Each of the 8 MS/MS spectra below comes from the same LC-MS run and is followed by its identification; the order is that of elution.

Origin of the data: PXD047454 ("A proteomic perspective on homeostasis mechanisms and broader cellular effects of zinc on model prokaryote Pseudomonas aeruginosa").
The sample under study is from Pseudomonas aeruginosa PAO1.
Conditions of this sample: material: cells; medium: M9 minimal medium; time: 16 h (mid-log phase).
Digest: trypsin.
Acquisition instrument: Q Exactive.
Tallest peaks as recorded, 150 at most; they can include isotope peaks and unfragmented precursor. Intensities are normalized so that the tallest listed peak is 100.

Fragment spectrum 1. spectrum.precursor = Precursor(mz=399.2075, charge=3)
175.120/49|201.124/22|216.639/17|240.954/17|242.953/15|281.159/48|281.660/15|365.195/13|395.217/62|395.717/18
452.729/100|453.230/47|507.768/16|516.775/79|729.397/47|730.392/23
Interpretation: YKDLDETRR
Est. probability: 99%
Mods: none
Molecular formula: C50H82N16O18
Precursor mass error: +1.1 ppm
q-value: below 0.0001
From protein: Thiazole synthase (thiG, Q9I6B4)
Residues the ladder does not order: L4-D5, T7-R8
Fragment ions:
* 452.729 = y7++
* 516.775 = y8++
* 395.217 = y6++
* 175.120 = y1+
* 281.159 = y4++
* 453.230 = y7++ iso1
* 395.717 = y6++ iso1
* 216.639 = y3++
* 507.768 = y8-H2O++
* 281.660 = y4++ iso1

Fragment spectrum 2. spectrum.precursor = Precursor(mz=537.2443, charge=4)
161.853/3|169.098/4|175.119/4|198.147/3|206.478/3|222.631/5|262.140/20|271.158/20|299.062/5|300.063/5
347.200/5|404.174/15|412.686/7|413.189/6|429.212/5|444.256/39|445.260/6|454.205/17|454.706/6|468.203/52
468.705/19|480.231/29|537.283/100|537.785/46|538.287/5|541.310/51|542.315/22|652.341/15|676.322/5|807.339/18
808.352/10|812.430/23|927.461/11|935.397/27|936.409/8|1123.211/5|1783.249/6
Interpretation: RGEHPDDQPASDGDQPPATR
Est. probability: 90%
Mods: none
Molecular formula: C86H132N30O35
Precursor mass error: +0.4 ppm
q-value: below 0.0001
From protein: Sec-independent protein translocase protein TatC (tatC, Q9HUB3)
Residues the ladder does not order: R1-H4, P5-D7, P9-Q15, A18-T19
Fragment ions:
* 468.203 = b8++
* 541.310 = y5+
* 444.256 = y4+
* 480.231 = b4+
* 935.397 = b8+
* 542.315 = y5+ iso1
* 271.158 = y5++
* 468.705 = b8++ iso1
* 807.339 = b7+
* 652.341 = y6-NH3+
* 404.174 = b7++
* 445.260 = y4+ iso1
* 222.631 = y4++
* 347.200 = y3+
* 175.119 = y1+
* 169.098 = PA internal

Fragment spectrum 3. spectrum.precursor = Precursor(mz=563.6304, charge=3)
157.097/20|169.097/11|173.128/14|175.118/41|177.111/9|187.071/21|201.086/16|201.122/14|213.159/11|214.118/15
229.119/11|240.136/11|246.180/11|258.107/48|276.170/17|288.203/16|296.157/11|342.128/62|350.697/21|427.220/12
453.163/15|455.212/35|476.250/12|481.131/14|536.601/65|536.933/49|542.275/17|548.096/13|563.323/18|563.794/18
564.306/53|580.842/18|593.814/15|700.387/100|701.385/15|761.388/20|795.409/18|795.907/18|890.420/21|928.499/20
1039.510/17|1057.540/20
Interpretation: VGEAFKEVEPEDLVK
Est. probability: 90%
Mods: none
Molecular formula: C76H121N17O26
Precursor mass error: +1.5 ppm
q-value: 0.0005
From protein: ATP-dependent Clp protease ATP-binding subunit ClpX (clpX, Q9I2U0)
Residues the ladder does not order: E3-K6, V8-E9, P10-L13, V14-K15
Fragment ions:
* 700.387 = y6+
* 342.128 = PED internal
* 258.107 = GEA internal
* 455.212 = EVEP internal
* 350.697 = y6++
* 157.097 = b2+
* 928.499 = y8+
* 761.388 = b7+
* 1057.540 = y9+
* 795.409 = y14++
* 795.907 = y14++ iso1
* 701.385 = y6+ iso1
* 476.250 = EAFK internal
* 246.180 = y2+

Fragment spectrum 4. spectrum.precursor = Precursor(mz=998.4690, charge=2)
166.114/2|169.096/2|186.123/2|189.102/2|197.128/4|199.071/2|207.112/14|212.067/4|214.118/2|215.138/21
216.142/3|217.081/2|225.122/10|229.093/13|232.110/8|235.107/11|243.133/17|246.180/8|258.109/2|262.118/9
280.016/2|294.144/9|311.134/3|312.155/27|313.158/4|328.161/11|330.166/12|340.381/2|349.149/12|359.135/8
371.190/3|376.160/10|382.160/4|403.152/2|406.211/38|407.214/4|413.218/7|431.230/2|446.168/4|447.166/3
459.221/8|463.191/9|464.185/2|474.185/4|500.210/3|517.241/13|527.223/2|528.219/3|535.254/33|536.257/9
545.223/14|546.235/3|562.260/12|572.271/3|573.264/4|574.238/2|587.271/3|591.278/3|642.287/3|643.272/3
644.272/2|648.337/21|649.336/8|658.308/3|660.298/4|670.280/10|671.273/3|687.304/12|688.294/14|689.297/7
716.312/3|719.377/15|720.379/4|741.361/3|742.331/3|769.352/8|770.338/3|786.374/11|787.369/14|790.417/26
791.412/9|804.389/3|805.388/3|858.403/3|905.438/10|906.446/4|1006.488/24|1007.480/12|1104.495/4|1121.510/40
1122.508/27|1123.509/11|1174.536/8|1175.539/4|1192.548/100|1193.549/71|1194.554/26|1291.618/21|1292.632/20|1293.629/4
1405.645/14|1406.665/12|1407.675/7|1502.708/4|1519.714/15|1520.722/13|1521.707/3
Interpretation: ELSFNNVADTDAALEC(cam)VK
Est. probability: 99%
Mods: carbamidomethylation on C16
Molecular formula: C84H134N22O32S
Precursor mass error: -1.0 ppm
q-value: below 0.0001
From protein: Bifunctional purine biosynthesis protein PurH (purH, Q9HUV9)
Residues the ladder does not order: E1-L2, V17-K18
Fragment ions:
* 1192.548 = y11+
* 1193.549 = y11+ iso1
* 1121.510 = y10+
* 406.211 = y3+
* 535.254 = y4+
* 1122.508 = y10+ iso1
* 312.155 = b3-H2O+
* 1194.554 = y11+ iso2
* 790.417 = y7+
* 1006.488 = y9+
* 1291.618 = y12+
* 648.337 = y5+
* 215.138 = a2+
* 1292.632 = y12+ iso1
* 243.133 = b2+
* 719.377 = y6+
* 1519.714 = y14+
* 787.369 = b7-NH3+
* 207.112 = SF-CO internal
* 688.294 = b6-NH3+
* 229.093 = NN internal
* 517.241 = y4-H2O+
* 1520.722 = y14+ iso1
* 330.166 = b3+
* 687.304 = b6-H2O+
* 349.149 = SFN internal
* 235.107 = SF internal
* 328.161 = NNV internal
* 786.374 = b7-H2O+
* 1123.509 = y10+ iso2
* 225.122 = b2-H2O+
* 905.438 = y8+
* 376.160 = FNN internal
* 262.118 = FN internal
* 463.191 = SFNN internal
* 536.257 = y4+ iso1
* 1174.536 = y11-H2O+
* 649.336 = y5+ iso1
* 459.221 = b4-H2O+
* 246.180 = y2+
* 689.297 = b6-NH3+ iso1
* 1175.539 = y11-H2O+ iso1
* 407.214 = y3+ iso1
* 313.158 = b3-H2O+ iso1
* 720.379 = y6+ iso1
* 573.264 = b5-H2O+
* 906.446 = y8+ iso1
* 1104.495 = y10-NH3+
* 1293.629 = y12+ iso2
* 216.142 = a2+ iso1
* 804.389 = b7+
* 591.278 = b5+
* 805.388 = b7+ iso1
* 858.403 = b8-NH3+
* 371.190 = DAAL internal
* 199.071 = DT-H2O internal
* 258.109 = DAA internal
* 217.081 = DT internal
* 214.118 = NV internal
* 186.123 = NV-CO internal

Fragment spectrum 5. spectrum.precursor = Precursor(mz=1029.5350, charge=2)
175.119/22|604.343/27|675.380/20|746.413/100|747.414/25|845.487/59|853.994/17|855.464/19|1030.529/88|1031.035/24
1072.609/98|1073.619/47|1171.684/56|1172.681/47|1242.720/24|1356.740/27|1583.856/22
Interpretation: VMTSGPENAVNLVAAGSTLAR
Est. probability: 90%
Mods: none
Molecular formula: C86H148N26O30S
Precursor mass error: -1.0 ppm
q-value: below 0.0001
From protein: Probable enoyl-CoA hydratase/isomerase (PA1748, Q9I2Y9)
Residues the ladder does not order: V1-N8, N11-L12, G16-A20
Fragment ions:
* 746.413 = y8+
* 1072.609 = y11+
* 845.487 = y9+
* 1171.684 = y12+
* 1073.619 = y11+ iso1
* 1172.681 = y12+ iso1
* 604.343 = y6+
* 747.414 = y8+ iso1
* 1242.720 = y13+
* 175.119 = y1+
* 675.380 = y7+

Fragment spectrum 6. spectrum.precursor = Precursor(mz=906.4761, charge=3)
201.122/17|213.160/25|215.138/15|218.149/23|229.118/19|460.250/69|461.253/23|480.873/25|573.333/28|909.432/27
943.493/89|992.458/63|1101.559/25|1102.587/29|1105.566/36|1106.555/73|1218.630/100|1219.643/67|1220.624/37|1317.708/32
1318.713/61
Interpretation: LDETAPHEVLLVLDAGTGQNAINQAK
Est. probability: 90%
Mods: none
Molecular formula: C117H193N33O41
Precursor mass error: +1.2 ppm
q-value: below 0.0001
From protein: Signal recognition particle receptor FtsY (ftsY, Q9I6C1)
Residues the ladder does not order: L1-D2, E3-V9, L13-A15, G16-T17, G18-A21, N23-Q24, A25-K26
Fragment ions:
* 1218.630 = b11+
* 943.493 = y9+
* 460.250 = y4+
* 1219.643 = b11+ iso1
* 992.458 = b9+
* 1317.708 = b12+
* 573.333 = y5+
* 213.160 = VL internal
* 1101.559 = y11+
* 218.149 = y2+
* 461.253 = y4+ iso1
* 229.118 = b2+
* 201.122 = a2+

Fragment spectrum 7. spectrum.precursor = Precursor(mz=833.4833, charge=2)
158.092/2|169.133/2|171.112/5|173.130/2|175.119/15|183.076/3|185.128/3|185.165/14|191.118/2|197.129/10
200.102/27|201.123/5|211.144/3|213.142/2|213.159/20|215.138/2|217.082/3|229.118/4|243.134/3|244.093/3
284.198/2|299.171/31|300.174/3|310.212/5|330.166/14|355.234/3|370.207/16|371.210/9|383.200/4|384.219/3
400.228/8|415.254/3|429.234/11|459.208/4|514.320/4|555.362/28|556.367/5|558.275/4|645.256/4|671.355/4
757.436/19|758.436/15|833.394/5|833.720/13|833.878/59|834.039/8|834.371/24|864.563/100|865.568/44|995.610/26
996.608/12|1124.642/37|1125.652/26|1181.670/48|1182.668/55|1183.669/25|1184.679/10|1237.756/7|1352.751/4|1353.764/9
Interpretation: VLTDIEMPLVPVLAR
Est. probability: 99%
Mods: none
Molecular formula: C76H132N18O21S
Precursor mass error: -0.9 ppm
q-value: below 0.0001
From protein: DNA polymerase I (polA, Q9HT80)
Residues the ladder does not order: V1-L2, P8-V10, P11-A14
Fragment ions:
* 864.563 = y8+
* 865.568 = y8+ iso1
* 1124.642 = y10+
* 555.362 = y5+
* 995.610 = y9+
* 1125.652 = y10+ iso1
* 213.159 = b2+
* 175.119 = y1+
* 185.165 = a2+
* 330.166 = LTD internal
* 996.608 = y9+ iso1
* 429.234 = b4+
* 197.129 = VP internal
* 1237.756 = y11+
* 201.123 = DI-CO internal
* 556.367 = y5+ iso1
* 310.212 = PLV internal
* 1352.751 = y12+
* 229.118 = DI internal
* 671.355 = b6+
* 459.208 = TDIE internal
* 217.082 = TD internal
* 243.134 = IE internal
* 211.144 = PL internal
* 185.128 = LA internal
* 215.138 = LT internal
* 284.198 = VLA internal
* 169.133 = VP-CO internal
* 158.092 = y1-NH3+

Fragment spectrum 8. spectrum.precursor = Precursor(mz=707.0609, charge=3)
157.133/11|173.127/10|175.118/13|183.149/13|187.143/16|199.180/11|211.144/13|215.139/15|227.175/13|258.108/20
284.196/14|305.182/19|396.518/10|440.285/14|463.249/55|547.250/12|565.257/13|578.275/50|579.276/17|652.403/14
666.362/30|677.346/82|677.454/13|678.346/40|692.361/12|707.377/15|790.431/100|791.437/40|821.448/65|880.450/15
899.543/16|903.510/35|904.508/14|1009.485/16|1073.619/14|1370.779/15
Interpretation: SSTFAAIAPSLGLILVDSASAK
Est. probability: 90%
Mods: none
Molecular formula: C95H159N23O31
Precursor mass error: +1.7 ppm
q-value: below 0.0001
From protein: Recombination-associated protein RdgC (rdgC, Q9HYX7)
Residues the ladder does not order: S1-A6, I7-A8, P9-L11, G12-L13, S18-A19, S20-K22
Fragment ions:
* 790.431 = y8+
* 677.346 = y7+
* 463.249 = y5+
* 578.275 = y6+
* 678.346 = y7+ iso1
* 791.437 = y8+ iso1
* 903.510 = y9+
* 258.108 = b3-H2O+
* 305.182 = y3+
* 579.276 = y6+ iso1
* 1370.779 = y14+
* 904.508 = y9+ iso1
* 1073.619 = y11+
* 284.196 = LGL internal
* 565.257 = b6+
* 227.175 = LI internal
* 547.250 = b6-H2O+
* 199.180 = LI-CO internal